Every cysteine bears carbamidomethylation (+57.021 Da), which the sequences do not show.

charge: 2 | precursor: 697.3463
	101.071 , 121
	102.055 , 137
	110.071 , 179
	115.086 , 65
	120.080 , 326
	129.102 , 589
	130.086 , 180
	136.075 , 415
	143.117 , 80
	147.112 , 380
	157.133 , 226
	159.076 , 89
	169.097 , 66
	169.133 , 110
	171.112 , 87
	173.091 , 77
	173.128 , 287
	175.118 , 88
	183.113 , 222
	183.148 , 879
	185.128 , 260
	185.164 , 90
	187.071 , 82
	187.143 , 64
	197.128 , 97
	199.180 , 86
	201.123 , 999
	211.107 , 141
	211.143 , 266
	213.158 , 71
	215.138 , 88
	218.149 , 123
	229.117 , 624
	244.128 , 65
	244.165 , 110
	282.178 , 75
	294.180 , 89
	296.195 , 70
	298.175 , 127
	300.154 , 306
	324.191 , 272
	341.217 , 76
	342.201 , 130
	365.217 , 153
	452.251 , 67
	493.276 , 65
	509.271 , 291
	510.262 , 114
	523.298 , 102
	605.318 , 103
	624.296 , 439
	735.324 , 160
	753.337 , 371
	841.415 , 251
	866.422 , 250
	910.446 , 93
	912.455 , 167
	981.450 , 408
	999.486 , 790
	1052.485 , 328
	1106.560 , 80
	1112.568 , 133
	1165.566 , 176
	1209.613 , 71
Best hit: EVLADIQ[Deamidated]N[Deamidated]GSFAK (0.99)
Modified residues: deamidation on Q7 and deamidation on N8
Elemental formula: C61H96N14O23
Calculated monoisotopic mass: 1392.6773 Da
Precursor mass error: +0.6 ppm
Cleavages seen: 11 of 12
Precursor neutral mass: 1392.678 Da
Interpreted peaks: a1 102.055; imm(F) 120.080; y1-H2O 129.102; y1-NH3 130.086; y1 147.112; internal LA-CO 157.133; internal AD-CO 159.076; internal LA 185.128; internal VL-CO 185.164; internal AD 187.071; a2 201.123; b2-H2O 211.107; internal VL 213.158; y2 218.149; b2 229.117; internal LAD 300.154; b3-H2O 324.191; b3 342.201; y3 365.217; y4 452.251; y5 509.271; y6 624.296; y7-H2O 735.324; y7 753.337; y8 866.422; y9 981.450; y10 1052.485; y11 1165.566

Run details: Experimental condition: organism: Homo sapiens; material: dental calculus (archaeological). Digestion enzyme: trypsin. Precursors were fragmented using HCD; instrument: Q Exactive Plus.